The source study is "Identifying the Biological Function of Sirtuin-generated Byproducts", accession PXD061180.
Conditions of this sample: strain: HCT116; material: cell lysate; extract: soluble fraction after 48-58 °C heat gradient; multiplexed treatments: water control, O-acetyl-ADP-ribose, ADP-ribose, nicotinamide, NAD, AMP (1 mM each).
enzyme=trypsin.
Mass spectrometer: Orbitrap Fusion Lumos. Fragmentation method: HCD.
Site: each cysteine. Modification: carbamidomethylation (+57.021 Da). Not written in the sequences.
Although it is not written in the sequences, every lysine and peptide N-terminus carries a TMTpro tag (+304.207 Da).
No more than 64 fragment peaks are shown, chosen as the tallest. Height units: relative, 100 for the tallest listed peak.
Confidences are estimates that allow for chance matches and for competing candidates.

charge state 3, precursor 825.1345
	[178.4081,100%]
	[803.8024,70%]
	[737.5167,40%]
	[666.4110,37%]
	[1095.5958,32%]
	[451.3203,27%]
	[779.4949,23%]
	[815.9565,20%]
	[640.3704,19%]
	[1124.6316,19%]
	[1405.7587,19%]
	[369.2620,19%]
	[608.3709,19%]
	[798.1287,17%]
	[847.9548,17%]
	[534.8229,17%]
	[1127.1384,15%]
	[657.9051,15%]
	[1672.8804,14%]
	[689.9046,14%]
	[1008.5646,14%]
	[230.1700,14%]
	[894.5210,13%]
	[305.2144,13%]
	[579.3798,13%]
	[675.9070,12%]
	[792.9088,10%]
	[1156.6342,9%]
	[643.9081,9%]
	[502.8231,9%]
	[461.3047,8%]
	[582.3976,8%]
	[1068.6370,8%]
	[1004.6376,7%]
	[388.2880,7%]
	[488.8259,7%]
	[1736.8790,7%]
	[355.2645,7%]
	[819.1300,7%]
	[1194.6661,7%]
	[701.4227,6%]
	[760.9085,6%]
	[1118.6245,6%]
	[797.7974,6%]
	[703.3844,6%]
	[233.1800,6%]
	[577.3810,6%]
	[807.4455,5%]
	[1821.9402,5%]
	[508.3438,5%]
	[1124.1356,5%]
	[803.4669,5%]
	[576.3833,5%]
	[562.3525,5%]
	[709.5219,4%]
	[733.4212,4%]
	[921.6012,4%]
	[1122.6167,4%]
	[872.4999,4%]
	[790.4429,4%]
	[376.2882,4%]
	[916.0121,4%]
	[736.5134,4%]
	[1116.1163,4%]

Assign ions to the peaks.
y1 +K = 451.32 | y2 +Q = 579.38 | y3 +S = 666.41 | y4 +L = 779.49 | y5 +D = 894.52 | y6 +N = 1008.56 | y7 +S = 1095.60 | y8 +V = 1194.67 | y10 +PN = 1405.76 | y10++ = 703.38 | y13 +PSM(ox) = 1736.88 | b1 +K = 737.52 | b1++ = 369.26 | b3 +PS = 921.60 | b3++ = 461.30 | b4 +M(ox) = 1068.64 | b4++ = 534.82 | b6++ +PN = 640.37 | b7++ +V = 689.90 | b8++ +S = 733.42 | b9++ +N = 790.44 | b10++ +D = 847.95 | y2-NH3 = 562.35 | y13-CH4SO = 1672.88 | b4-CH4SO = 1004.64 | a1 = 709.52 | precursor-CH4SO+++ = 803.80 | precursor-H2O+++ = 819.13 | cleaved tag = 305.21

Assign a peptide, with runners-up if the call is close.
KPSM(ox)PNVSNDLSQK
Conf.: 99%
Could also be: none close

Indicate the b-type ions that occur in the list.
b1, b3, b4, b6, b7, b8, b9 and b10.

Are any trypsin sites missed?
Zero missed sites.

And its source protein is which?
CREB-binding protein (CREBBP, Q92793), residues 1607 to 1620.

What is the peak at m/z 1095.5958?
The ion y7 accounts for m/z 1095.5958: the last 7 residues (SNDLSQK), charge 1+.